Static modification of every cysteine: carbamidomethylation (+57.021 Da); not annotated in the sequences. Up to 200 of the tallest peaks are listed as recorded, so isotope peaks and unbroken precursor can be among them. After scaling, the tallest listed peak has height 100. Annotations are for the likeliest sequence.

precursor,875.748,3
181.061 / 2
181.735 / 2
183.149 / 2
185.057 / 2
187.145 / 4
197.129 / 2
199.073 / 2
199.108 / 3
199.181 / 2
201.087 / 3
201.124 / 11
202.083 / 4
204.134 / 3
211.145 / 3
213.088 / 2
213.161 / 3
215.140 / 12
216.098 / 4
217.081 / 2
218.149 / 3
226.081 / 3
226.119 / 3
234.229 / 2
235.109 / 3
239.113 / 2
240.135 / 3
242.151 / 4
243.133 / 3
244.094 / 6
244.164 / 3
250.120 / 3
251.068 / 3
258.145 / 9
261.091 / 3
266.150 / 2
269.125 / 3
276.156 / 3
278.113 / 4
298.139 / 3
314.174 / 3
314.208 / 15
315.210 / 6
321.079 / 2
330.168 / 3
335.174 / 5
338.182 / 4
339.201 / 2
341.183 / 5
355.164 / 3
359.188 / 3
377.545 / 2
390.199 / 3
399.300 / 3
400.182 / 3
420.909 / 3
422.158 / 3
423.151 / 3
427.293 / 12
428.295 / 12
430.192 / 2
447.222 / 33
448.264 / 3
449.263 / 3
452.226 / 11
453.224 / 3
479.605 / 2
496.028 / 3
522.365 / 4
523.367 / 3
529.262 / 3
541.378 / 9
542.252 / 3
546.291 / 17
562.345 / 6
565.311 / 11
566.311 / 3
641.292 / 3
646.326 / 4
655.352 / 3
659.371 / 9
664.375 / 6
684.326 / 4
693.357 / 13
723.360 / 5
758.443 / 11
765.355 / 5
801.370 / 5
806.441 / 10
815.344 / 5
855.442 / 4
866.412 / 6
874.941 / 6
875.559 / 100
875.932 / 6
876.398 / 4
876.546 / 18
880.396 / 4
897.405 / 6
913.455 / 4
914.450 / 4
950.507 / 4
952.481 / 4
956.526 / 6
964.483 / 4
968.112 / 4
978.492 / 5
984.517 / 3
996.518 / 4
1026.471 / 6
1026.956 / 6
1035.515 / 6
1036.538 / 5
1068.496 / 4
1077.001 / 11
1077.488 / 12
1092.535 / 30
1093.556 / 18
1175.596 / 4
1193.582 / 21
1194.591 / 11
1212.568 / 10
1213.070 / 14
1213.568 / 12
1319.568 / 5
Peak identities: 276.16 y2; 390.20 y3; 447.22 y4; 546.29 y5; 693.36 y6; 806.44 y7; 978.49 y9; 1035.52 y10; 1092.54 y11; 1193.58 y12; 1212.57 y23^2+; 202.08 b2; 1319.57 b12; 258.15 y2-H2O; 430.19 y4-NH3; 529.26 y5-NH3; 338.18 y6-H2O^2+; 185.06 b2-NH3; 880.40 b8-NH3; 216.10 int. TGG; 330.17 int. DLT; 400.18 int. VGNE; 423.15 int. N[Deamidated]YGS; 1194.59 y12 13C; 1213.07 y23^2+ 13C; 1213.57 y23^2+ 13C2
Possible peptides:
1. SNSRHTVN[Deamidated]YGSDLTGGGDLFVGNEK [fairly high, 85%]
2. SN[Deamidated]SRHTVNYGSDLTGGGDLFVGNEK [very low, 10%]
Bond coverage: 12 of 24
Organism: Homo sapiens
Neutral mass: 2624.222 Da
Residues the ladder does not order: S1-N2, S3-D12, G17-D18, E24-K25

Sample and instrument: Taxonomy: Homo sapiens. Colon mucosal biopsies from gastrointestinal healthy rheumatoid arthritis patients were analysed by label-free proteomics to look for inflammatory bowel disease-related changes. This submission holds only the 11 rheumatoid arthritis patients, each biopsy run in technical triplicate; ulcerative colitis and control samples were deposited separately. Conditions of this sample: material: colon mucosa biopsy; clinical group: rheumatoid arthritis, gastrointestinal healthy; method: label-free LC-MS/MS, Q Exactive Plus, positive DDA. Fragmentation type: HCD.